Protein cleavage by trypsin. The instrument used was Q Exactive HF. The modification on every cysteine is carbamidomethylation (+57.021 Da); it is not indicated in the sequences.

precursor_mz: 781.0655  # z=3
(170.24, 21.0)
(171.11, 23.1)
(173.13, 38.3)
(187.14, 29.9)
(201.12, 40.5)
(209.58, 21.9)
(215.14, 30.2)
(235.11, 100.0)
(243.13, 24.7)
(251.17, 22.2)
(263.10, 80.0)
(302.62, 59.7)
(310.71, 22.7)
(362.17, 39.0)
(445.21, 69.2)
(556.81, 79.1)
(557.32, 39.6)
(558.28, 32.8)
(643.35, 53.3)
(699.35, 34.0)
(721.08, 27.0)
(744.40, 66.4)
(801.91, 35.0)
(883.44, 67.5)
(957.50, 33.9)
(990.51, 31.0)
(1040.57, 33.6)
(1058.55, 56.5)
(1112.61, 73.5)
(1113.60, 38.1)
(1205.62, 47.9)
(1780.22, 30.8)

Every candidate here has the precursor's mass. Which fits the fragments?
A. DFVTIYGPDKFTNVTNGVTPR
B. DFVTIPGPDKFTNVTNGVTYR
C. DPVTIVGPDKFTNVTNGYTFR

DFVTIYGPDKFTNVTNGVTPR, option A.

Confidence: almost certain, 99%
What each peak is: 643.35 (y6), 744.40 (y7), 957.50 (y9), 1058.55 (y10), 1205.62 (y11), 801.91 (y15++), 883.44 (y16++), 990.51 (y18++), 1113.60 (y20++), 263.10 (b2), 362.17 (b3), 445.21 (b4-H2O), 558.28 (b5-H2O), 235.11 (a2), 173.13 (internal VT-CO), 187.14 (internal TI-CO), 201.12 (internal VT), 215.14 (internal TI)